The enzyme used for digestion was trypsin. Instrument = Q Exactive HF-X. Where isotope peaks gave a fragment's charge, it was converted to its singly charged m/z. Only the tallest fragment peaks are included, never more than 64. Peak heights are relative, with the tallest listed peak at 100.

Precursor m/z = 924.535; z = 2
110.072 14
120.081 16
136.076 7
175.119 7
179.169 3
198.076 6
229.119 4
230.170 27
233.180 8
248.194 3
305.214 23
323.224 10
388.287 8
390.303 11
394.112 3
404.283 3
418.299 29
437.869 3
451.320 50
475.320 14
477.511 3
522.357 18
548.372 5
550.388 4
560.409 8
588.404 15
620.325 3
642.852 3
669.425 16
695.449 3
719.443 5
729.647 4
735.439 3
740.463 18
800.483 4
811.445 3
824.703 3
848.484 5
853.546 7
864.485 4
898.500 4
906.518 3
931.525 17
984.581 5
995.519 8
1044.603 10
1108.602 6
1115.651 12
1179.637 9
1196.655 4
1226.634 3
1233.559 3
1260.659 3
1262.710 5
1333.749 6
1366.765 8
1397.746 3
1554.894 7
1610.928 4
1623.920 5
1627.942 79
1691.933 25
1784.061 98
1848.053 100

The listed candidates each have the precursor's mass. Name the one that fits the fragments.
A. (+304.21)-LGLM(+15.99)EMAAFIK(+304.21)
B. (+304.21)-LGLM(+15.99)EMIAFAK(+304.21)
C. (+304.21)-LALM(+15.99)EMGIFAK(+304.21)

Option: B; peptide: (+304.21)-LGLM(+15.99)EMIAFAK(+304.21).

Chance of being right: 0.90
Could also be: (+304.21)-LGLMEM(+15.99)IAFAK(+304.21) [0.10]
What each peak is, taking the likeliest candidate: precursor+ at 1848.05 | y1+ at 451.32 | b1+ at 418.30 | tag ion at 305.21 | y2+ at 522.36 | y4+ at 740.46 | b6-CH4SO+ at 931.53 | imm(F) at 120.08 | y3+ at 669.43 | b3+ at 588.40 | b2+ at 475.32 | b8-CH4SO+ at 1115.65 | a1+ at 390.30 | b7-CH4SO+ at 1044.60 | b8+ at 1179.64 | b6+ at 995.52 | y10-CH4SO+ at 1366.77 | a3+ at 560.41 | y5+ at 853.55 | b10-CH4SO+ at 1333.75 | b7+ at 1108.60 | b9-CH4SO+ at 1262.71 | y6+ at 984.58 | b5+ at 864.49 | b5-CH4SO+ at 800.48 | b10+ at 1397.75 | y8+ at 1260.66 | b4+ at 735.44